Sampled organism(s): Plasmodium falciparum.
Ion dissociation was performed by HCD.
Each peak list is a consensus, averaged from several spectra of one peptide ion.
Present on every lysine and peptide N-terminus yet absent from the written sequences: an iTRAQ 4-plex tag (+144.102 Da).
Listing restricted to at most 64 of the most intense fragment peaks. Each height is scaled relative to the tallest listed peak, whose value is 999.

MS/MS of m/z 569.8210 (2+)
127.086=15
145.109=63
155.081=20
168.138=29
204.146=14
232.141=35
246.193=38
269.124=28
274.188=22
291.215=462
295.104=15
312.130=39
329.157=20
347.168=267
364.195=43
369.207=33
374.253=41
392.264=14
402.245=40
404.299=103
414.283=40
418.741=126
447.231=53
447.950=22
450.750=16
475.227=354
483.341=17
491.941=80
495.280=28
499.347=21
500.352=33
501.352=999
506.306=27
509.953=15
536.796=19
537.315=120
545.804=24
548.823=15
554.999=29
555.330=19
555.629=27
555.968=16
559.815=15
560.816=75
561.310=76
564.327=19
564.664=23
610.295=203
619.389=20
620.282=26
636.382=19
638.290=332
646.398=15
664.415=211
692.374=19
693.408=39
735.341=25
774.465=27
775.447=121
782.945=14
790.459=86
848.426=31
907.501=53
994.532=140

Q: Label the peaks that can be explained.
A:
y1 +K 291.215
y2 +I 404.299
y3 +P 501.352
y4 +Y 664.415
y6 +DQ 907.501
b1 +S 232.141
b2 +D 347.168
b3 +Q 475.227
b4 +Y 638.290
b5 +P 735.341
b6 +I 848.426
y1-NH3 274.188
y3-H2O 483.341
y4-H2O 646.398
y5-NH3 775.447
b2-H2O 329.157
b4-H2O 620.282
a1 204.146
a3 447.231
a4 610.295
precursor-H2O++ 560.816
precursor-NH3++ 561.310
tag ion 145.109

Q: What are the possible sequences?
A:
  SDQYPIK 0.99

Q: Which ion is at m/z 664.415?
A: The ion at m/z 664.415 is y4, corresponding to the last 4 residues (YPIK), charge 1+.

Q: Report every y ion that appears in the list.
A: y1, y2, y3, y4 and y6.

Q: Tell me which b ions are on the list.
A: b1, b2, b3, b4, b5 and b6.